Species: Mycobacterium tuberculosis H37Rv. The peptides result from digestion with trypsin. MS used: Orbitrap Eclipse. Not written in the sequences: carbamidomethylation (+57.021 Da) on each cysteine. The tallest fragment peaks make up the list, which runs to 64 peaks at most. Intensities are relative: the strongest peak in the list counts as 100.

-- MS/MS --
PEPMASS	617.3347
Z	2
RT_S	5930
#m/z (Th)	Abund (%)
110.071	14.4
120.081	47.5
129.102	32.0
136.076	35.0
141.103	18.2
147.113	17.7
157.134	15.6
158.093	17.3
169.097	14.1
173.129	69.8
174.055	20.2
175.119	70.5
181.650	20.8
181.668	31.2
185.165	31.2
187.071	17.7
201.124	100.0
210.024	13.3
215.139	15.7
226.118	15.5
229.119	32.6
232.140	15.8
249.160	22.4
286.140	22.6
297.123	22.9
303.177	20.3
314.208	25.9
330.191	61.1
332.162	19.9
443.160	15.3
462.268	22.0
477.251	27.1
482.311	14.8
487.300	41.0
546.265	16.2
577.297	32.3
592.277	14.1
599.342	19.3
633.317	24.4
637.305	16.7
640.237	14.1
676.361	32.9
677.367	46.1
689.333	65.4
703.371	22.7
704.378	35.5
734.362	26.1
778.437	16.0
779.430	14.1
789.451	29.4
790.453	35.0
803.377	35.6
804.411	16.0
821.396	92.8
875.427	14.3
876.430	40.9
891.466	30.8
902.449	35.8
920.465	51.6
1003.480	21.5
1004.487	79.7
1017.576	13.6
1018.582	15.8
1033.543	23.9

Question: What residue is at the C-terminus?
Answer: Arginine, symbol R.

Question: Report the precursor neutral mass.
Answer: (m/z − 1.00728) × 2 = 1232.655 Da.

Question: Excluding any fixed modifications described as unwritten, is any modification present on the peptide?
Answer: Nope.

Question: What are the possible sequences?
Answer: {"SLLVSTGLACGR": "98%"}

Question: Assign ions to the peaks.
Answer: 158.093 -> y1-NH3, 173.129 -> a2, 175.119 -> y1, 201.124 -> b2, 232.140 -> y2, 314.208 -> b3, 633.317 -> y6, 734.362 -> y7, 803.377 -> y8-H2O, 821.396 -> y8, 902.449 -> y9-H2O, 920.465 -> y9, 1033.543 -> y10